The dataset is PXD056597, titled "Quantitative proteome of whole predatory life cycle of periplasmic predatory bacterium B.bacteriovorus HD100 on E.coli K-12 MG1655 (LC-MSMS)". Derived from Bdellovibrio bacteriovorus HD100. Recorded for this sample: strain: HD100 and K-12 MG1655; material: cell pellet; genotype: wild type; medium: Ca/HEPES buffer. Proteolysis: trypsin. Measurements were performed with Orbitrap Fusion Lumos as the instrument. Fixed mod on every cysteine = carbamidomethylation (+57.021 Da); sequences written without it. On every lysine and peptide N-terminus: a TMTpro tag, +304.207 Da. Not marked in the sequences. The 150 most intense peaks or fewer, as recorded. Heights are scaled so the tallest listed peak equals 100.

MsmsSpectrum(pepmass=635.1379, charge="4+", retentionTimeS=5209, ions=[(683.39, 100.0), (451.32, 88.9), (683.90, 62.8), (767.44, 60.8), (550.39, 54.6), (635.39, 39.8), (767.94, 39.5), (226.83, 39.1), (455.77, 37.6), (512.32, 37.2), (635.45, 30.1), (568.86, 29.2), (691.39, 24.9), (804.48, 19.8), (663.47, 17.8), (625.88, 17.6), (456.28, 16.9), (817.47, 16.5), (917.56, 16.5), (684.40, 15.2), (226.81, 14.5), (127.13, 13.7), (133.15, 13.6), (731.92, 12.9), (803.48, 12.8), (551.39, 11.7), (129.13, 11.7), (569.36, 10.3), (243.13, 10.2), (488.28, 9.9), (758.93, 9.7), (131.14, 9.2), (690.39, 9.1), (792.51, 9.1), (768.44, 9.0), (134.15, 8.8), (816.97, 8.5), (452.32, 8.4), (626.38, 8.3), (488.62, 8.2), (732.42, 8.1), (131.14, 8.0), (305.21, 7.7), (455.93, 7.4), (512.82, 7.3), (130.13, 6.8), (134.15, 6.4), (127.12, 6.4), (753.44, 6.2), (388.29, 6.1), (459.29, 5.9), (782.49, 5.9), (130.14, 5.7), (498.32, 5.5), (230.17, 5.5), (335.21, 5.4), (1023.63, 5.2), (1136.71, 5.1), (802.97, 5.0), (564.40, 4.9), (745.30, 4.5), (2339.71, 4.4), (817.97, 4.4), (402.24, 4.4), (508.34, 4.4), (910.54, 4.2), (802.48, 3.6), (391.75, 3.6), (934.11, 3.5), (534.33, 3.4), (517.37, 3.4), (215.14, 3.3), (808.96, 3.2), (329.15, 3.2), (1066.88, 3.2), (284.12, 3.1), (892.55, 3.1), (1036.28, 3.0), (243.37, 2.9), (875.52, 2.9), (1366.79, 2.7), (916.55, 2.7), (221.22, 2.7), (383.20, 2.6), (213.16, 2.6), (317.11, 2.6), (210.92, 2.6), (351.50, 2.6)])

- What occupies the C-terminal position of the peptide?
  K, that is, lysine.

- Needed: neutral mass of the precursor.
  2536.522 Da [(m/z − 1.00728) × 4].

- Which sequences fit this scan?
  #1 IGHGIQIINDPAVLELVK: 0.99

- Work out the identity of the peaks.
  - tag reporter, 127.12
- tag reporter, 127.13
- tag reporter, 129.13
- tag reporter, 130.13
- tag reporter, 130.14
- tag reporter, 131.14
- tag reporter, 131.14
- tag reporter, 133.15
- tag reporter, 134.15
- tag reporter, 134.15
- int VL, 213.16
- int LE-28, 215.14
- int LE, 243.13
- int DPA, 284.12
- intact tag, 305.21
- b4^2, 335.21
- b5^2, 391.75
- y1, 451.32
- y1 isotope, 452.32
- b6^2, 455.77
- b6^2 isotope, 456.28
- b7^2, 512.32
- b7^2 isotope, 512.82
- y2, 550.39
- y2 isotope, 551.39
- b8^2, 568.86
- b8^2 isotope, 569.36
- b9^2, 625.88
- b9^2 isotope, 626.38
- y3, 663.47
- b10^2, 683.39
- b10^2 isotope, 683.90
- b10^2 2nd isotope, 684.40
- b11^2, 731.92
- b11^2 isotope, 732.42
- b12-17^2, 758.93
- b12^2, 767.44
- b12^2 isotope, 767.94
- b12^2 2nd isotope, 768.44
- b5, 782.49
- y4, 792.51
- b13^2, 816.97
- b13^2 isotope, 817.47
- b13^2 2nd isotope, 817.97
- b6, 910.54
- b7, 1023.63
- b8, 1136.71

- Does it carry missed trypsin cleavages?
  No site was missed.

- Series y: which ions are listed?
  y1, y2, y3 and y4.

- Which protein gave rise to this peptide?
  adenosine deaminase (add, Q6MHR4), residues 228 to 245.